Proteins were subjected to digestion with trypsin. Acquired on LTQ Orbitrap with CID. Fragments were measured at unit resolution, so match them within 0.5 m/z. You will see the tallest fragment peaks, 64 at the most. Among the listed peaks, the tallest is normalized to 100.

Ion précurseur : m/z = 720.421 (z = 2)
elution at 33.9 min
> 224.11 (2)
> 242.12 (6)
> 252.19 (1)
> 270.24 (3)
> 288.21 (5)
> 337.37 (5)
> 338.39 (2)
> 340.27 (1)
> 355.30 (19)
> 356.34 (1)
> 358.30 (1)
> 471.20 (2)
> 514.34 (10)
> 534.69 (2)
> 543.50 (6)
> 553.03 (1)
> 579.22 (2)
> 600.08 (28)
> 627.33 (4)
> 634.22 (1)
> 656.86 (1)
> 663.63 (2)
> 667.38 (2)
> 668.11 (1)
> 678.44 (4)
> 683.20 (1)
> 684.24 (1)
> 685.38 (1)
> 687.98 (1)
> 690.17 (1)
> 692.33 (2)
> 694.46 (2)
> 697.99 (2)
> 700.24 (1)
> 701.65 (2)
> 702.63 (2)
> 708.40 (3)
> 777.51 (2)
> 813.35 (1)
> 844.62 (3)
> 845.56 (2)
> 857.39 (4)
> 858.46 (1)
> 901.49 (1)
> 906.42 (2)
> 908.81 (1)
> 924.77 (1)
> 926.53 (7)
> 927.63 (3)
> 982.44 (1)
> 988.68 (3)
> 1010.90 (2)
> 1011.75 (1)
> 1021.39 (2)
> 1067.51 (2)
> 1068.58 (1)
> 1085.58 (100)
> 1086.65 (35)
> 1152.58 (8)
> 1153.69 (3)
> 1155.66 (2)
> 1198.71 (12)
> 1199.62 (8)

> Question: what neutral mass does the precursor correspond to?
With 1.00728 as the proton mass, (m/z − 1.00728) × 2 = 1438.827 Da.

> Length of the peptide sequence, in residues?
12 residues.

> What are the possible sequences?
1. LKIPMETLPEIR (99%)

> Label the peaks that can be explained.
| m/z | ion |
|---|---|
| 288.21 | y2 +IR |
| 514.34 | y4 +PE |
| 627.33 | y5 +L |
| 857.39 | y7 +ET |
| 988.68 | y8 +M |
| 1085.58 | y9 +P |
| 543.50 | y9^2 |
| 1198.71 | y10 +I |
| 600.08 | y10^2 |
| 242.12 | b2 +LK |
| 355.30 | b3 +I |
| 926.53 | b8 |
| 1152.58 | b10 +PE |
| 270.24 | y2-18 |
| 337.37 | b3-18 |
| 356.34 | b3+i |
| 858.46 | y7+i |
| 927.63 | b8+i |
| 1086.65 | y9+i |
| 1153.69 | b10+i |
| 1199.62 | y10+i |

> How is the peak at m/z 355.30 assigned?
You are looking at b3 at m/z 355.30, which corresponds to the first 3 residues (LKI), charge 1+.

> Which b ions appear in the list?
b2, b3, b8 and b10.

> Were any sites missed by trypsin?
Number missed: 1, directly after K2.

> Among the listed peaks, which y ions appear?
y2, y4, y5, y7, y8, y9 and y10.